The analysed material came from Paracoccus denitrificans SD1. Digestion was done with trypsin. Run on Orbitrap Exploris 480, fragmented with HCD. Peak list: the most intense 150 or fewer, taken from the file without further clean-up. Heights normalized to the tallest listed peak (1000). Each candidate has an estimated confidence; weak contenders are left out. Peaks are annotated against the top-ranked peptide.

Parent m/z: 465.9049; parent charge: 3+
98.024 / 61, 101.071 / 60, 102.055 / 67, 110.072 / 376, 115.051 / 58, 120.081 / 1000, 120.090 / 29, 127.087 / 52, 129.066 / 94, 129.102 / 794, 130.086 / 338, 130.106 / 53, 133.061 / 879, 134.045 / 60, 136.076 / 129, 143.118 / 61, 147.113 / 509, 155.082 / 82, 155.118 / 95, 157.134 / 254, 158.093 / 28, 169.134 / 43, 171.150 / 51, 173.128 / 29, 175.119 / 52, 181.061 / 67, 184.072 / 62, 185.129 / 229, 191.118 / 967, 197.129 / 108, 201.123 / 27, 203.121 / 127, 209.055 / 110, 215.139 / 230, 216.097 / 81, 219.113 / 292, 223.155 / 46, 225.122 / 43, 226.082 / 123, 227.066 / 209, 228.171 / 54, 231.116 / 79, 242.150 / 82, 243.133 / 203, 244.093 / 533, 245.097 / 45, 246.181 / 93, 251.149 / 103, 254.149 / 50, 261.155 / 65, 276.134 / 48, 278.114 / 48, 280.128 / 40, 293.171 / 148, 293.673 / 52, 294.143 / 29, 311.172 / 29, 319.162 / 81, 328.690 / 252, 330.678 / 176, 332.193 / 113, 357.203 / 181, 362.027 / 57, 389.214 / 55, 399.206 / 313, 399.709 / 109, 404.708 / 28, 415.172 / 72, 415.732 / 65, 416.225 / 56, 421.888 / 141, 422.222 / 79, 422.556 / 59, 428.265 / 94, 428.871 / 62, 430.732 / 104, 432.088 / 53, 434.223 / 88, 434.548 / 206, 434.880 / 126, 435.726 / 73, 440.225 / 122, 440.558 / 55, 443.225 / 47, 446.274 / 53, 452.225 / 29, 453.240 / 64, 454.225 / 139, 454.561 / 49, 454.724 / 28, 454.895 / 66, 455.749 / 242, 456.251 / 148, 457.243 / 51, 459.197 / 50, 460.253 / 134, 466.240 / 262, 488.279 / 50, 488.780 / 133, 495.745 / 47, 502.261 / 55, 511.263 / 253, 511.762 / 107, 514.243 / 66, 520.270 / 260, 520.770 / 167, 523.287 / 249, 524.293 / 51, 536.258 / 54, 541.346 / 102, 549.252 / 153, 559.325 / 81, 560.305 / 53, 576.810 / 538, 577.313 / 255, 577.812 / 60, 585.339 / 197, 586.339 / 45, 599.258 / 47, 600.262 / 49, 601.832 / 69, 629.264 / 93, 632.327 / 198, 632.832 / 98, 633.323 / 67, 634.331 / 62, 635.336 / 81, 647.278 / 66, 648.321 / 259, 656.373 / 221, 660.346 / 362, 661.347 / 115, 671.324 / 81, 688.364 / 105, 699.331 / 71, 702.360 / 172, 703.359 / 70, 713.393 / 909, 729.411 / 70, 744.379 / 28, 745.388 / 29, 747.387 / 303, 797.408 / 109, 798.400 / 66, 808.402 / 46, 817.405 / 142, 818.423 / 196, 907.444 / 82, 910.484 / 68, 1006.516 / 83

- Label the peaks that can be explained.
  147.11 (y1 +K); 246.18 (y2 +V); 523.29 (y5 +GGY); 660.35 (y6 +H); 330.68 (y6++); 797.41 (y7 +H); 399.21 (y7++); 910.48 (y8 +L); 455.75 (y8++); 520.27 (y9++ +E); 576.81 (y10++ +L); 244.09 (b2 +DQ); 129.10 (y1-H2O); 130.09 (y1-NH3); 228.17 (y2-H2O); 225.12 (y4-NH3++); 511.26 (y9-H2O++); 632.33 (y11-NH3++); 226.08 (b2-H2O); 227.07 (b2-NH3); 216.10 (a2); 278.11 (internal GGY); 415.17 (internal HGGY); 101.07 (immonium Q); 102.06 (immonium E); 110.07 (immonium H); 136.08 (immonium Y); 130.11 (y1-H2O isotope); 245.10 (b2 isotope); 399.71 (y7++ isotope); 456.25 (y8++ isotope); 511.76 (y9-H2O++ isotope); 520.77 (y9++ isotope); 524.29 (y5 isotope); 577.31 (y10++ isotope); 577.81 (y10++ 2nd isotope); 632.83 (y11-NH3++ isotope); 661.35 (y6 isotope)

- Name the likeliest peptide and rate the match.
  DQLELHHGGYVK
Match probability: 99%
Other candidates: none

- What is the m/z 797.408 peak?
  m/z 797.408, ion y7, the last 7 residues (HHGGYVK), charge 1+.

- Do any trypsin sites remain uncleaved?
  Missed sites: 0.